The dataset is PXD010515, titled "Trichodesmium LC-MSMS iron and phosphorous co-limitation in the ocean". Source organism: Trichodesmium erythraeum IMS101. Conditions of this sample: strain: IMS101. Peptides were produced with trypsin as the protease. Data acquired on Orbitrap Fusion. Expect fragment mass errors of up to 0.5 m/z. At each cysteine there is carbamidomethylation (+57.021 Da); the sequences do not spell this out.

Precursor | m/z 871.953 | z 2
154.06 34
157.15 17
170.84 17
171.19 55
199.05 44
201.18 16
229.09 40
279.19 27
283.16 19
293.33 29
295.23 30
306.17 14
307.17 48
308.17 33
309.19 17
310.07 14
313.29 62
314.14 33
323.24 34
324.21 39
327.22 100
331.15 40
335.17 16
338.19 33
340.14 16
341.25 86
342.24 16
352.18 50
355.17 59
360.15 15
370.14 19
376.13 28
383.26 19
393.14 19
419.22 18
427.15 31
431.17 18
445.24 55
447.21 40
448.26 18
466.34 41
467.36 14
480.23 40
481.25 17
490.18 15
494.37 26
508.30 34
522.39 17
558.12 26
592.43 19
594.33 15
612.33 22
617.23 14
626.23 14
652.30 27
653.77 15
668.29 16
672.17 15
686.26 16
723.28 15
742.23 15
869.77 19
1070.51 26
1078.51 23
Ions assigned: y3 331.15, y4 445.24, y9 1070.51, y10(2+) 592.43, b2 229.09, b3 376.13, b4 447.21, a2 201.18, a4 419.22
Matches:
1. DLFALLSDFYLNPSK | firm, 99%
Modified residues: none
Explained intensity: 16%
Bond coverage: 7 of 14
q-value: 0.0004
From protein: Light-independent protochlorophyllide reductase iron-sulfur ATP-binding protein (chlL, Q115L1)
Species: Trichodesmium erythraeum
Precursor neutral mass: 1741.891 Da
Residues the ladder does not order: D1-L2, S7-L11, P13-K15